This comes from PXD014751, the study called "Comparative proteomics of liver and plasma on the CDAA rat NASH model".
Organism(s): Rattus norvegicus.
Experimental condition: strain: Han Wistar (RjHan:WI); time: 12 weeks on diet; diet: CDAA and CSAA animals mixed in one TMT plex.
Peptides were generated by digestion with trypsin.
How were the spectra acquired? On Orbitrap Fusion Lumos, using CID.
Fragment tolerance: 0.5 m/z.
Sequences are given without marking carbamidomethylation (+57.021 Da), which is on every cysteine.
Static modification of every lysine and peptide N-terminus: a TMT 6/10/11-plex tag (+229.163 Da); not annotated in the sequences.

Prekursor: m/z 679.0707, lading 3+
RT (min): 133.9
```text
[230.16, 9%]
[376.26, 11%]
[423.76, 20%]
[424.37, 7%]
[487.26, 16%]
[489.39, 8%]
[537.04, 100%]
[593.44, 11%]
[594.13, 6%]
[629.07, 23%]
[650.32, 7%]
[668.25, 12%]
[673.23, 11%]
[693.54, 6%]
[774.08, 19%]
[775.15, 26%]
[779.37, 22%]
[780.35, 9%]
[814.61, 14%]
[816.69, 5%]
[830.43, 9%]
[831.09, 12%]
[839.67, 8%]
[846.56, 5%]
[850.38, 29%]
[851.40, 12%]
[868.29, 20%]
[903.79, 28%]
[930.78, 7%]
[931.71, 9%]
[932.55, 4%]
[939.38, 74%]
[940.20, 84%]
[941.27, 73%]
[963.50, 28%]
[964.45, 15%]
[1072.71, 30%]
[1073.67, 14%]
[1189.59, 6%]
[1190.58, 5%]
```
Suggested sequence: AGEYEALPEKLK - 99%
Elemental formula: C85[13C]12H158N17[15N]3O26
Precursor error: -3.3 ppm
Matched intensity: 58%
Bonds covered: 10 of 11
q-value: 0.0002
Protein match: Formimidoyltransferase-cyclodeaminase (Ftcd, O88618)
Position in protein: 143-154
Species: Rattus norvegicus
Measured neutral mass: 2034.190 Da
Residues whose order the peaks leave open: P8-E9
Peak identities:
y5++	537.04
y5	1072.71
b6	850.38
b7	963.50
y9++	775.15
y7++	629.07
b5	779.37
y3++	423.76
y11++	868.29
b10++	774.08
b3	487.26
b7 iso1	964.45
y5 iso1	1073.67
b6 iso1	851.40
y6++	593.44
y1	376.26
parent-H2O+++	673.23
b11++	830.43
b5 iso1	780.35
y2	489.39
y10++	839.67
b4	650.32
y8++	693.54
b9	1189.59
y3	846.56
b9 iso1	1190.58